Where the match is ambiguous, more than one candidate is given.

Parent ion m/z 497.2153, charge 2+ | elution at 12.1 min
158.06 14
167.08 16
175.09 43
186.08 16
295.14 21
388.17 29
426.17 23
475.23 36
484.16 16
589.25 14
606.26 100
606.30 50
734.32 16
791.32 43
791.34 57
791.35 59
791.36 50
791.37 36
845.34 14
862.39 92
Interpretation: MAGQMGNER (0.99)
Elemental formula: C37H64N14O14S2
Mass error: -0.7 ppm
Cleavages seen: 5 of 8
Organism: Escherichia coli
Neutral mass: 992.416 Da
Order not shown by the fragments: G6-R9
Fragment matches:
175.09  a(2)
388.17  b(4)
475.23  y(4)
589.25  y(5)-NH3
606.26  y(5)
734.32  y(6)
791.35  y(7)
862.39  y(8)

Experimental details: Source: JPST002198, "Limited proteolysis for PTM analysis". The digesting enzyme was trypsin. Spectrometer: TripleTOF 5600.